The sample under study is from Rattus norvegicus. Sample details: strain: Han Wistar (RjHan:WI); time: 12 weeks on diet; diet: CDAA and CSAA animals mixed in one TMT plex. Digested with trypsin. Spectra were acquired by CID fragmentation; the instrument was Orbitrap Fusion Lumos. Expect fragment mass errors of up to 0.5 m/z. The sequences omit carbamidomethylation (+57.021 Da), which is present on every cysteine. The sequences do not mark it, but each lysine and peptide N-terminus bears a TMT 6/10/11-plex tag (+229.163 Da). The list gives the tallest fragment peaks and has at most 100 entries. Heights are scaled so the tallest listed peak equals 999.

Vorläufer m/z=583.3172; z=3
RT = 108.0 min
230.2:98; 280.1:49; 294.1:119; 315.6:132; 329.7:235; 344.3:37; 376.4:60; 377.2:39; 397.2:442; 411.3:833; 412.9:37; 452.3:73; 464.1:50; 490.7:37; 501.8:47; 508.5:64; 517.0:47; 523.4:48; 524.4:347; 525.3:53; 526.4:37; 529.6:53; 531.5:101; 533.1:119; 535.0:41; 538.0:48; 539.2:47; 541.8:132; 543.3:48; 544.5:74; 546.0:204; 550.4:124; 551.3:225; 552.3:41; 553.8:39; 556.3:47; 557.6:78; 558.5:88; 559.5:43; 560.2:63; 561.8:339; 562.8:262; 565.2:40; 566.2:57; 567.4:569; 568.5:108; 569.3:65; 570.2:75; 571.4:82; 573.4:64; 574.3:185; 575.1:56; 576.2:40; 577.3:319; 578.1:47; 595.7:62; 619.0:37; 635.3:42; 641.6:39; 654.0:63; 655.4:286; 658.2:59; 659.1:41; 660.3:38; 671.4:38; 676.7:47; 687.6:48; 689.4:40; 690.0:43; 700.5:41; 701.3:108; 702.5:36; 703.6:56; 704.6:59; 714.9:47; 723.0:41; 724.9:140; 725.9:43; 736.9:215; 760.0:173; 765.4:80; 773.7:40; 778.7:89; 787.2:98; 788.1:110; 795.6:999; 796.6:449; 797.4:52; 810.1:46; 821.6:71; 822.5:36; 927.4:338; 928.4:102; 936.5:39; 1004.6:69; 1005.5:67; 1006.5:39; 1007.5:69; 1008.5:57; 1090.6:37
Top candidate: KAYPEDFYTR (very high)
Molecular formula: C76[13C]8H124N16[15N]2O22 | Monoisotopic mass: 1746.9347 Da | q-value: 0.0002 | Measured neutral mass: 1746.930 Da | Residues the ladder does not order: K1-A2, P4-E5, D6-F7, T9-R10
What each peak is: [(411.3, "b3++"), (524.4, "b5++"), (927.4, "y7"), (577.3, "precursor-H2O+++"), (655.4, "b7++"), (329.7, "b2++"), (736.9, "b8++"), (546.0, "y8++"), (294.1, "b1++ or y4++"), (701.3, "y5"), (928.4, "y7 M+1"), (778.7, "b9-H2O++"), (821.6, "b3"), (822.5, "b3 M+1")]